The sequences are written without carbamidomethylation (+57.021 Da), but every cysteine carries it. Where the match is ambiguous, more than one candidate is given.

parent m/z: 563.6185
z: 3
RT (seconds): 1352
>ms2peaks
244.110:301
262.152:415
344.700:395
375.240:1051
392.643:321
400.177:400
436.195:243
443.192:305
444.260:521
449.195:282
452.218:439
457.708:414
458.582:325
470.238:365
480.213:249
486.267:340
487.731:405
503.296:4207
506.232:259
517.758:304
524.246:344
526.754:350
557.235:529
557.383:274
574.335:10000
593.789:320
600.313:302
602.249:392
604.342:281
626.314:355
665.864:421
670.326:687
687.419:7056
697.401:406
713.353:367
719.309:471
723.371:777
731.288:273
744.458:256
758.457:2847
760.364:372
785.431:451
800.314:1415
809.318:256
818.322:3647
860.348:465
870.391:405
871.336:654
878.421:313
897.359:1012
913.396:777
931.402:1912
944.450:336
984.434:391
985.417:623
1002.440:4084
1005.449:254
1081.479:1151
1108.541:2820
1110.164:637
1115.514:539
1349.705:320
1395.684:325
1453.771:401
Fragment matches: 262.152 = y2 +SR, 375.240 = y3 +L, 503.296 = y4 +Q, 574.335 = y5 +A, 687.419 = y6 +L, 758.457 = y7 +A, 665.864 = y12++, 244.110 = b4++, 602.249 = b5 +D, 731.288 = b6 +E, 818.322 = b7 +S, 931.402 = b8 +L, 1002.440 = b9 +A, 1115.514 = b10 +L, 593.789 = b11++ +A, 486.267 = y4-NH3, 800.314 = b7-H2O, 913.396 = b8-H2O, 984.434 = b9-H2O, 985.417 = b9-NH3
Top candidate: NEDKDESLALAQLSR [0.99]
Modified residues: none | Monoisotopic mass: 1687.8377 Da | Precursor error: -2.4 ppm | Intensity explained: 66% | Bond coverage: 11 of 14 | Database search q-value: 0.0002

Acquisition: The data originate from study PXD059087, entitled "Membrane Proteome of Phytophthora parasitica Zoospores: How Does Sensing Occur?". This sample is of Phytophthora nicotianae origin. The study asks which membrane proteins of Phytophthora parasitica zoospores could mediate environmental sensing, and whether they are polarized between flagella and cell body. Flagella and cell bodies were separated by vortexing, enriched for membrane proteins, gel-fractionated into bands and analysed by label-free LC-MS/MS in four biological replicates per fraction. Recorded for this sample: material: zoospore flagella membrane fraction; time: zoospore stage; medium: V8 liquid medium, then 2% water agar for 7 days, zoospores released in water; extract: membrane-enriched (Mem-PER), SDS-PAGE gel band in-gel tryptic digest. Cleaved with trypsin. Data were collected on timsTOF Pro.